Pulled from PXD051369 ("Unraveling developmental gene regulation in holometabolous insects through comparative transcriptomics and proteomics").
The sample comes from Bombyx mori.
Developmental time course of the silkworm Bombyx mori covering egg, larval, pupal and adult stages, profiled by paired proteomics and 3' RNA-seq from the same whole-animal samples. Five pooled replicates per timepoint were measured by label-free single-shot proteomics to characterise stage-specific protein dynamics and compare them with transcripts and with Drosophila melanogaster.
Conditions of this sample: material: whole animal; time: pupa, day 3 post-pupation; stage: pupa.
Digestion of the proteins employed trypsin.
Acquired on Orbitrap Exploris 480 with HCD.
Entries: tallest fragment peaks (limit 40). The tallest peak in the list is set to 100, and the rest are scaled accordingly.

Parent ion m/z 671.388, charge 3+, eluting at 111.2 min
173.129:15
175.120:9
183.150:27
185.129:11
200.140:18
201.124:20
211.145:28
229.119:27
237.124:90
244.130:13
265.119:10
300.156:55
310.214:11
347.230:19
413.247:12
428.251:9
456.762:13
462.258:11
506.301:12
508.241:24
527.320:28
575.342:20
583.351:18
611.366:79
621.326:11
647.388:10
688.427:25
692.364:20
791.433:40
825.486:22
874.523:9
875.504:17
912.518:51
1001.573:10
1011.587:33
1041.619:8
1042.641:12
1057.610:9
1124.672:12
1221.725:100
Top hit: TYKDIAVPLVSHLIDSLK
Estimated probability: 75%
Neutral mass: 2011.142 Da
Peak labels:
173.129:15 <int SL-CO>
175.120:9 <?>
183.150:27 <int PL-CO>
185.129:11 <int IA>
200.140:18 <?>
201.124:20 <int SL>
211.145:28 <int PL>
229.119:27 <int DI>
237.124:90 <a2>
244.130:13 <int KD>
265.119:10 <b2>
300.156:55 <int DIA>
310.214:11 <int VPL>
347.230:19 <y3>
413.247:12 <y7++>
428.251:9 <int KDIA>
456.762:13 <y8++>
462.258:11 <y4>
506.301:12 <y9++>
508.241:24 <b4>
527.320:28 <?>
575.342:20 <y5>
583.351:18 <y16+++>
611.366:79 <y11++>
621.326:11 <b5>
647.388:10 <int PLVSHL>
688.427:25 <y6>
692.364:20 <b6>
791.433:40 <b7>
825.486:22 <y7>
874.523:9 <y16++>
875.504:17 <?>
912.518:51 <y8>
1001.573:10 <b9>
1011.587:33 <y9>
1041.619:8 <?>
1042.641:12 <?>
1057.610:9 <?>
1124.672:12 <y10>
1221.725:100 <y11>